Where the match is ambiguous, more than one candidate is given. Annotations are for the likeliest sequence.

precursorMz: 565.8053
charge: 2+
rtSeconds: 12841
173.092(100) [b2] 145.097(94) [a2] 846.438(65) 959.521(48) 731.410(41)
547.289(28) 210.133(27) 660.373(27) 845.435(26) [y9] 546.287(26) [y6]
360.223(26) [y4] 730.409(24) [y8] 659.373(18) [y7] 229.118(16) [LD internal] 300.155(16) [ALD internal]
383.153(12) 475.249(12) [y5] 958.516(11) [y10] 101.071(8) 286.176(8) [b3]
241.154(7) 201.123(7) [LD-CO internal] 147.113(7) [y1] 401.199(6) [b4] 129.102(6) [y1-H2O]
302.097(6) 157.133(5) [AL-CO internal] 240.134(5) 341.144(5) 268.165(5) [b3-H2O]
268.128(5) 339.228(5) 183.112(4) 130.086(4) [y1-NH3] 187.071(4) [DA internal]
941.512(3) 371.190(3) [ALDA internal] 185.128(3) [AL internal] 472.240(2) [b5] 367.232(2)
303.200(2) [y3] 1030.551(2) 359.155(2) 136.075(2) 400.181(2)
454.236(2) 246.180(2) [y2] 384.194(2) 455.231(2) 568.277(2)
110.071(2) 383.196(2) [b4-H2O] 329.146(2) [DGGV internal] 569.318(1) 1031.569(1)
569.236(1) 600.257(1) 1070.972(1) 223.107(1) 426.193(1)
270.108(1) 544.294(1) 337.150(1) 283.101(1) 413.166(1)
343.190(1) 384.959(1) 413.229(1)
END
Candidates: {"TALDALADGGVK": "99%"}
Modified residues: none | Chemical formula: C48H83N13O18 | Theoretical neutral mass: 1129.5979 Da | Precursor mass error: -1.6 ppm | Bond coverage: 10 of 11 | Protein: Pyrroline-5-carboxylate reductase 1, mitochondrial (PYCR1, P32322) | Taxon: Homo sapiens | Measured neutral mass: 1129.596 Da | Order not fixed by the main ion series: T1-A2

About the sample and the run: Sample from Homo sapiens. Sample details: extract: multidrug inhibitor bead kinase enrichment; method: 2 m monolithic silica-C18 column, Q Exactive. The technique used to fragment the peptides was HCD.